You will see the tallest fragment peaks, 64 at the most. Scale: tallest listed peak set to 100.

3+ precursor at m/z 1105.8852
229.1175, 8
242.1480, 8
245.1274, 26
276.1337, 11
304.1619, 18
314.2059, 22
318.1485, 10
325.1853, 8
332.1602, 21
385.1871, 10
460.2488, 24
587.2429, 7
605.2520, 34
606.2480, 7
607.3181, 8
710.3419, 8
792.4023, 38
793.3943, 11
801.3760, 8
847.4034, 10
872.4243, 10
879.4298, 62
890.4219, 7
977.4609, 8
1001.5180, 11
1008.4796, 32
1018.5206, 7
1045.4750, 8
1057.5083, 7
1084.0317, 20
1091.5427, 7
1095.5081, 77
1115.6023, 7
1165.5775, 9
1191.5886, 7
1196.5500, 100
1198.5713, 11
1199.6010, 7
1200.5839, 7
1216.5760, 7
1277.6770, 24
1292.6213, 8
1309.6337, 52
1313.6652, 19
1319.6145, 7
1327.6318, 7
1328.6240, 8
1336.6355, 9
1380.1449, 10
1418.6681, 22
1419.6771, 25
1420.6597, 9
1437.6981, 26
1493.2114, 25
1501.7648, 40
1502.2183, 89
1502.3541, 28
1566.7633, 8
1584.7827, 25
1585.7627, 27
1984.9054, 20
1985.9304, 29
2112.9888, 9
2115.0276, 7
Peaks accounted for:
int(DI)	229.1175
int(QL)	242.1480
int(PF)	245.1274
int(FQ)	276.1337
y2	304.1619
b3	314.2059
int(PFS)	332.1602
y4	460.2488
int(PFSASD)	605.2520
y5	607.3181
y13-H2O^2	710.3419
y7	792.4023
y8	879.4298
y9	1008.4796
y20-NH3^2	1084.0317
y10	1095.5081
y11	1196.5500
y22^2	1199.6010
y12-NH3	1292.6213
y12	1309.6337
y25-NH3^2	1327.6318
y13-H2O	1419.6771
y13-NH3	1420.6597
y13	1437.6981
y28-NH3^2	1493.2114
y14-H2O	1566.7633
y14	1584.7827
y18	1984.9054
y19	2112.9888
Top candidate: TLVPFSASDITAKGDEVFQLTSESGQFGVER (0.99)
Elemental formula: C146H227N37O51 | Theoretical neutral mass: 3314.6307 Da | Intensity explained: 60% | Backbone bonds with an ion: 15 of 30 | Protein: ATP synthase gamma chain, chloroplastic (ATPC, Q41075) | Species: Phaeodactylum tricornutum

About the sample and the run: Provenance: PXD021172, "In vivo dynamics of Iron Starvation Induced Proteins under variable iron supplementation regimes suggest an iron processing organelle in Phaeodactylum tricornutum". Source species: Phaeodactylum tricornutum. The sample: material: cells. Digestion: trypsin. Acquisition was done on Q Exactive Plus.